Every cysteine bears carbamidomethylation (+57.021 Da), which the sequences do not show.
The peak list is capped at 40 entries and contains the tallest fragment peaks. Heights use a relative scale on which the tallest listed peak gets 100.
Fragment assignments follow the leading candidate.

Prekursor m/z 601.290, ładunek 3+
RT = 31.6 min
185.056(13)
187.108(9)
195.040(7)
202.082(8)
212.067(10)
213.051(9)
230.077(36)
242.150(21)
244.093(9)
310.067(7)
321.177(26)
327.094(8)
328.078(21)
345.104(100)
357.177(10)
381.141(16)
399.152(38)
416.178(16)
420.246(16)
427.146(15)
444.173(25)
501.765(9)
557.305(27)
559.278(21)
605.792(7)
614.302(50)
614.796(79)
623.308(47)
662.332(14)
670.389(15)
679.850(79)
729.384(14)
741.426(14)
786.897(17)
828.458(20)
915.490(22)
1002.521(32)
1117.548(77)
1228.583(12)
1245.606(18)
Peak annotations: y3+ 321.177, y4+ 420.246, y5+ 557.305, y6+ 670.389, y7+ 741.426, y8+ 828.458, y9+ 915.490, y10+ 1002.521, y10++ 501.765, y11+ 1117.548, y11++ 559.278, y12+ 1245.606, y12++ 623.308, y13++ 679.850, y14++ 729.384, y15++ 786.897, b2+ 230.077, b3+ 345.104, b4+ 444.173, y12-NH3+ 1228.583, y12-H2O++ 614.302, y12-NH3++ 614.796, b2-H2O+ 212.067, b2-NH3+ 213.051, b3-H2O+ 327.094, b3-NH3+ 328.078, b4-NH3+ 427.146, a2+ 202.082, a4+ 416.178, int. VS 187.108, int. IQ 242.150, int. QD 244.093, int. IQD 357.177
Sequences that fit: {"DNDVIQDSSSALHVSSK": 0.99}
PTMs: none | Formula: C73H120N22O31 | Intensity explained: 90% | Bond coverage: 13 of 16 | Protein: Zinc finger FYVE domain-containing protein 16 (ZFYVE16, Q7Z3T8) | Neutral mass: 1800.848 Da

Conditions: The study's record names Homo sapiens and Mus musculus. The sample was digested using trypsin. Mass spectrometer: Orbitrap Fusion Lumos. Fragmentation method: HCD.